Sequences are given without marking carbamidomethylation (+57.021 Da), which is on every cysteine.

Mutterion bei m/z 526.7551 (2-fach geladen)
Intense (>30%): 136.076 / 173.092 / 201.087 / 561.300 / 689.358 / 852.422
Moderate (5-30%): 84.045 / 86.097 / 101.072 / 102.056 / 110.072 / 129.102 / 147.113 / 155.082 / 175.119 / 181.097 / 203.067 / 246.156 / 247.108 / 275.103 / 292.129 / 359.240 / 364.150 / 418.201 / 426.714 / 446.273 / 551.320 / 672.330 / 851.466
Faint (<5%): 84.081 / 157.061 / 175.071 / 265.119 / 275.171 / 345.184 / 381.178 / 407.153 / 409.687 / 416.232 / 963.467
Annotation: {"175.119": "y1", "246.156": "y2", "359.240": "y3", "446.273": "y4", "561.300": "y5", "689.358": "y6", "345.184": "y6(2+)", "852.422": "y7", "426.714": "y7(2+)", "201.087": "b2", "364.150": "b3", "672.330": "y6-NH3", "418.201": "y7-NH3(2+)", "173.092": "a2", "175.071": "internal DS-CO", "203.067": "internal DS", "292.129": "internal YQ", "407.153": "internal YQD", "84.045": "immonium E-H2O", "86.097": "immonium L/I", "101.072": "immonium Q", "102.056": "immonium E", "136.076": "immonium Y"}
Matches: {"AEYQDSLAR": 0.99}
Modified residues: none
Calculated mass: 1051.4934 Da
Error: +2.1 ppm
Explained intensity: 85%
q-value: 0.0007
Protein's organism: Pristionchus pacificus
Measured neutral mass: 1051.496 Da
Order not shown by the fragments: A1-E2

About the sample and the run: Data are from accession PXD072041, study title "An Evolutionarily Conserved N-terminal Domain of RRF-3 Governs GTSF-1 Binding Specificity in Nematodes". The study's record names Caenorhabditis briggsae and Pristionchus pacificus. The sample: material: whole animals (gravid adults); genotype: wild type; treatment: IgG control (rabbit IgG); time: adult; extract: immunoprecipitation. Proteolysis: trypsin. The peptide ions were fragmented by HCD; the mass spectrometer was Q Exactive Plus.